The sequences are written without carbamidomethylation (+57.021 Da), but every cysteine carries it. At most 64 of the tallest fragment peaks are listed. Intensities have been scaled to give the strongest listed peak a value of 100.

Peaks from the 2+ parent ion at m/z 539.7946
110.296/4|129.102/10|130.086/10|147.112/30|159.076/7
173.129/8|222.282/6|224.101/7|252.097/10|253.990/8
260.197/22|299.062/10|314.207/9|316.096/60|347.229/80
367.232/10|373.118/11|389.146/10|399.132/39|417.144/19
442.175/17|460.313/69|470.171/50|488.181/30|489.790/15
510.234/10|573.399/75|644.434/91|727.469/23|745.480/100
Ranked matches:
- EGM(ox)TAIISIK | medium
- EGM(ox)TAILSIK | very low
- EGM(ox)TAIISLK | very low
Leucine and isoleucine cannot be told apart here.
Annotated peaks under the best match:
  745.480 y7
  644.434 y6
  347.229 y3
  573.399 y5
  460.313 y4
  316.096 b3-18
  147.112 y1
  488.181 b5-18
  727.469 y7-18
  260.197 y2
  417.144 b4-18
  129.102 y1-18
  130.086 y1-17
  314.207 y6-17^2+
  159.076 a2

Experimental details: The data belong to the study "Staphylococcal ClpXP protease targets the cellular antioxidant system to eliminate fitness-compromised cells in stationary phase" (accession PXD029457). Sample origin: Staphylococcus aureus. The peptides come from proteins digested with trypsin. Acquisition instrument: Orbitrap Fusion Lumos.